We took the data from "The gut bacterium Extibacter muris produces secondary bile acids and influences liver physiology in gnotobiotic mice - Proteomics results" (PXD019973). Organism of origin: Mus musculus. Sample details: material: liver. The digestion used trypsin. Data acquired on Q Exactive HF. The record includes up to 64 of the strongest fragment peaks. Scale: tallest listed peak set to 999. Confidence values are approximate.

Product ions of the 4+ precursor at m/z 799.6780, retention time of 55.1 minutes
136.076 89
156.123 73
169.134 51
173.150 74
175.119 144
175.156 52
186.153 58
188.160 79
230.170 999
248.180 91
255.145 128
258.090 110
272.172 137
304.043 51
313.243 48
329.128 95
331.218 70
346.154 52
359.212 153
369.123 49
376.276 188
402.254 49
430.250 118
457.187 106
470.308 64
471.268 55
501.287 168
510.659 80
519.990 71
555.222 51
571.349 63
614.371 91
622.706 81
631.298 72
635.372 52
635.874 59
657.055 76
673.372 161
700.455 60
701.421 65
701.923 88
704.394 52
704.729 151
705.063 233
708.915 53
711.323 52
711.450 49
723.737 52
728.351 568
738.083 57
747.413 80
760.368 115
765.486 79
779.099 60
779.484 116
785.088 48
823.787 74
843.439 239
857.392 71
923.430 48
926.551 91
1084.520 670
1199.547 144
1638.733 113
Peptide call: [TMT6plex]-EAALNDK[TMT6plex]K[TMT6plex]PGPGMN[Deamidated]GAVEPC[Carbamidomethyl]AQPR
Conf.: 0.99
Modified residues: a TMT 6/10/11-plex tag on the N-terminus, a TMT 6/10/11-plex tag on K7, a TMT 6/10/11-plex tag on K8, deamidation on N14 and carbamidomethylation on C20
Calculated monoisotopic mass: 3194.6785 Da
Matched intensity: 69%
Cleavages seen: 18 of 23
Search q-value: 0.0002
Species: Mus musculus
Precursor neutral mass: 3194.683 Da
Order not shown by the fragments: N5-D6, P9-G10, P11-G12, A21-Q22
Assigned peaks:
230.170,cleaved tag
1084.520,y10
728.351,y6
843.439,b6
705.063,b14^3+ 13C
501.287,b3
359.212,b1
704.729,b14^3+
1199.547,y11
175.119,y1
272.172,y2
255.145,y2-NH3
430.250,b2
779.484,b8^2+
1638.733,y16
258.090,int PC[Carbamidomethyl]
457.187,int PC[Carbamidomethyl]AQ
329.128,int PC[Carbamidomethyl]A
614.371,b4
622.706,b12^3+
747.413,b16^3+
631.298,y5
519.990,b8^3+
857.392,y7
331.218,a1
571.349,b10^3+
471.268,y4
711.323,y6-NH3
723.737,b15^3+
555.222,int PGPGMN[Deamidated]
402.254,a2
785.088,y18^3+